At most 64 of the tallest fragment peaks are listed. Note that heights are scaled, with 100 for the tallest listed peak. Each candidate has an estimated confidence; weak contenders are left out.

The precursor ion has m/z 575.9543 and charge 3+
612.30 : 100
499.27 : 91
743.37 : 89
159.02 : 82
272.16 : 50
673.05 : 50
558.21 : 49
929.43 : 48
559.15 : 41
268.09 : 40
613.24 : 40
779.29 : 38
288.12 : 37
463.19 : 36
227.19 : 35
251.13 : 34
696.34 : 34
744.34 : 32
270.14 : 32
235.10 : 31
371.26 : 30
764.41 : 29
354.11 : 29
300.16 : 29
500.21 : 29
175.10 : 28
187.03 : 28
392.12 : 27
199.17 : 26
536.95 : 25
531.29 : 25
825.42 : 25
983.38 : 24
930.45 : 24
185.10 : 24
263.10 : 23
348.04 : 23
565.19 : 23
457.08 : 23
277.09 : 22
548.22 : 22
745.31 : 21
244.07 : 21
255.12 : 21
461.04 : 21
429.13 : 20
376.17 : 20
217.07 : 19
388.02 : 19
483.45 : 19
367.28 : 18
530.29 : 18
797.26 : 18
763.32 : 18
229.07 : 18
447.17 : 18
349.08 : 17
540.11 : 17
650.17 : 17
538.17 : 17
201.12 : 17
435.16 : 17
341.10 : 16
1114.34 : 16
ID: IHCPNMTWMIQVPR
Confidence in the match: confident, 99%
Modifications: none
Precursor mass error: +5.7 ppm
Matched intensity: 47%
Bonds covered: 11 of 13
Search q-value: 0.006
Source protein: AMP deaminase 1 (AMPD1, P23109)
Taxon: Homo sapiens
Measured neutral mass: 1724.841 Da
What each peak is:
612.30 : 100 y5
499.27 : 91 y4
743.37 : 89 y6
159.02 : 82 Imm-W
272.16 : 50 y2
673.05 : 50 ?
558.21 : 49 b9^2
929.43 : 48 y7
559.15 : 41 ?
268.09 : 40 ?
613.24 : 40 y5 13C
779.29 : 38 ?
288.12 : 37 ?
463.19 : 36 ?
227.19 : 35 ?
251.13 : 34 b2
696.34 : 34 b6
744.34 : 32 y6 13C
270.14 : 32 ?
235.10 : 31 ?
371.26 : 30 y3
764.41 : 29 ?
354.11 : 29 b3
300.16 : 29 ?
500.21 : 29 y4 13C
175.10 : 28 y1
187.03 : 28 ?
392.12 : 27 ?
199.17 : 26 ?
536.95 : 25 ?
531.29 : 25 ?
825.42 : 25 ?
983.38 : 24 b8
930.45 : 24 y7 13C
185.10 : 24 ?
263.10 : 23 ?
348.04 : 23 ?
565.19 : 23 b5
457.08 : 23 ?
277.09 : 22 ?
548.22 : 22 b5-17
745.31 : 21 ?
244.07 : 21 ?
255.12 : 21 y2-17
461.04 : 21 ?
429.13 : 20 ?
376.17 : 20 ?
217.07 : 19 ?
388.02 : 19 ?
483.45 : 19 ?
367.28 : 18 ?
530.29 : 18 ?
797.26 : 18 b7
763.32 : 18 ?
229.07 : 18 ?
447.17 : 18 ?
349.08 : 17 ?
540.11 : 17 ?
650.17 : 17 ?
538.17 : 17 ?
201.12 : 17 ?
435.16 : 17 ?
341.10 : 16 ?
1114.34 : 16 b9

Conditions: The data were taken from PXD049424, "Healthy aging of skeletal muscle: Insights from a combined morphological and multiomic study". Sample species: Homo sapiens. Experimental condition: material: skeletal muscle biopsy; clinical group: healthy (no neuromuscular disorder); extract: whole tissue protein lysate, tryptic digest. Digest: trypsin. Measured on Orbitrap Fusion Lumos (HCD). MS2 resolution: low (0.5 m/z tolerance).